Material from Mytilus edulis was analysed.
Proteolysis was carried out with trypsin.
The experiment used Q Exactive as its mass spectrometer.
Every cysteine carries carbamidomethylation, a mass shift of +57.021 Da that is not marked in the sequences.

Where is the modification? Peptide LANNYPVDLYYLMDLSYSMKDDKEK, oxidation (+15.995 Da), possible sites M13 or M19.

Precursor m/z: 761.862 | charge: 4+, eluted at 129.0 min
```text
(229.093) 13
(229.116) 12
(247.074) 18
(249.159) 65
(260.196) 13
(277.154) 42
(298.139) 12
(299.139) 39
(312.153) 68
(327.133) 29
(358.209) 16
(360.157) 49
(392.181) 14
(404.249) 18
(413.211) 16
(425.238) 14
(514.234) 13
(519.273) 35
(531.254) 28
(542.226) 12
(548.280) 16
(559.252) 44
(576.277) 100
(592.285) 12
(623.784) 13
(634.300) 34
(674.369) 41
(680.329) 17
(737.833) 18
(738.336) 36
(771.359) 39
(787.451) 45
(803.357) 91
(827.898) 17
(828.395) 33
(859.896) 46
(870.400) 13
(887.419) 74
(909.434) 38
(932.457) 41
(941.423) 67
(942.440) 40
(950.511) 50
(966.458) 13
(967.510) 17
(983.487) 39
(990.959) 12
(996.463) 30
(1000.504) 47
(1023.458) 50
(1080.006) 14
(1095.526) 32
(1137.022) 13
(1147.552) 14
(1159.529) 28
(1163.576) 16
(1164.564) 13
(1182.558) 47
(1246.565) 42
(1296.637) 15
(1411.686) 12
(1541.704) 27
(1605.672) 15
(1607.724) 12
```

Fits M19, not M13: y7 at 909.434, y8 at 996.463 and y10 at 1246.565. The modified residue is M19: LANNYPVDLYYLMDLSYSM(+15.99)KDDKEK.

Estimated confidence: 0.99
Assigned peaks: 404.249 [y3] | 519.273 [y4] | 634.300 [y5] | 909.434 [y7] | 996.463 [y8] | 1159.529 [y9] | 1246.565 [y10] | 623.784 [y10^2+] | 680.329 [y11^2+] | 737.833 [y12^2+] | 803.357 [y13^2+] | 859.896 [y14^2+] | 941.423 [y15^2+] | 1137.022 [y18^2+] | 413.211 [b4] | 576.277 [b5] | 887.419 [b8] | 1000.504 [b9] | 1163.576 [b10] | 1095.526 [y9-64] | 1182.558 [y10-64] | 1541.704 [y13-64] | 771.359 [y13-64^2+] | 827.898 [y14-64^2+] | 559.252 [b5-17] | 870.400 [b8-17] | 983.487 [b9-17] | 548.280 [a5] | 229.093 [NN internal] | 229.116 [DL internal] | 247.074 [MD internal] | 249.159 [LY-28 internal] | 277.154 [LY internal] | 299.139 [YY-28 internal] | 312.153 [PVD internal] | 327.133 [YY internal] | 360.157 [LMD internal] | 392.181 [DLY internal] | 425.238 [PVDL internal] | 828.395 [y14-64^2+ iso1]